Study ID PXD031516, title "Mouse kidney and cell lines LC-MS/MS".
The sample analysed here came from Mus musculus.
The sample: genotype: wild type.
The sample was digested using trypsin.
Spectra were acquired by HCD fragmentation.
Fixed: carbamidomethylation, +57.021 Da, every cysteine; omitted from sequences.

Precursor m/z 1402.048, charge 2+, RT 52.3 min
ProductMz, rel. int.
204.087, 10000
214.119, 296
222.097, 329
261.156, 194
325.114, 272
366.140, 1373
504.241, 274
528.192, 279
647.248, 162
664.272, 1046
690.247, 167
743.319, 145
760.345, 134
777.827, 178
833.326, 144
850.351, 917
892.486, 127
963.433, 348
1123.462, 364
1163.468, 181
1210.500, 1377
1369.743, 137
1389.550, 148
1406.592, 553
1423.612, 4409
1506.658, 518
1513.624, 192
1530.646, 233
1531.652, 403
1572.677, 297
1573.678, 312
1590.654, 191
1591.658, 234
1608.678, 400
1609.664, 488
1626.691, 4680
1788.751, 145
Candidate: N(HexNAc2Hex6)VSCLWCNENK isolated at M+1 (prob. 90%)
Explained intensity: 83%
Bonds covered: 7 of 10
Species: Mus musculus
Measured neutral mass: 2802.081 Da (M+1 peak)
Fragment assignments:
204.087 HexNAc oxonium
214.119 b2
261.156 y2
366.140 HexHexNAc oxonium
504.241 y4
528.192 Hex2HexNAc oxonium
647.248 y5-NH3
664.272 y5
743.319 b6-NH3
760.345 b6
833.326 y6-NH3
850.351 y6
963.433 y7
1123.462 y8
1163.468 b9
1210.500 y9
1423.612 Y0
1626.691 Y1